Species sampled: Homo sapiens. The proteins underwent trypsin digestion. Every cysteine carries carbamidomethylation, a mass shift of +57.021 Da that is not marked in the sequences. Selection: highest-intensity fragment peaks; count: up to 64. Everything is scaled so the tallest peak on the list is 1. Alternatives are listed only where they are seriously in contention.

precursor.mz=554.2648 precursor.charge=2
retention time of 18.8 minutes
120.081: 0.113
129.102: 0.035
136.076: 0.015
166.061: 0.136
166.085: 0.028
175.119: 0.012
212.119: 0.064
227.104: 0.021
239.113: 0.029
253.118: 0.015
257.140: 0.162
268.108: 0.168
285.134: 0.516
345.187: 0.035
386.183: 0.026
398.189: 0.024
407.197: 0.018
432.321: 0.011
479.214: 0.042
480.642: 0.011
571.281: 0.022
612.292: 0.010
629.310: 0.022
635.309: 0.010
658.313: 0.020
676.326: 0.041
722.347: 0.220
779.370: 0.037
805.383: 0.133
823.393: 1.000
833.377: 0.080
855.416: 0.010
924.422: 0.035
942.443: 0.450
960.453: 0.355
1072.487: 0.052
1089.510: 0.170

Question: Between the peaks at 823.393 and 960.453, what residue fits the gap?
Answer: The residue mass of histidine (H) is 137.059, which matches the gap of 137.060.

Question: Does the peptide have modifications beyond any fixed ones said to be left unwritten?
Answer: The answer is no.

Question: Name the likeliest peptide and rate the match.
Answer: FHTSRPESF
Estimated confidence: almost certain, 99%
Other possibilities: none

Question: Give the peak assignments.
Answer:
mz,ion
120.081,imm F
166.085,y1
227.104,internal-PE
239.113,internal-HT
253.118,y2
257.140,a2
285.134,b2
345.187,internal-TSR
386.183,b3
479.214,y4
612.292,b5-NH3
629.310,b5
635.309,y5
722.347,y6
805.383,y7-H2O
823.393,y7
855.416,b7
942.443,b8
960.453,y8

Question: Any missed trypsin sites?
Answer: The peptide contains none.

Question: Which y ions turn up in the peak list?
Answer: y1, y2, y4, y5, y6, y7 and y8.

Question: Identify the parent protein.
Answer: Laminin subunit gamma-3 (LAMC3, Q9Y6N6), residues 137 to 145 (other genes whose proteins hold it: 1).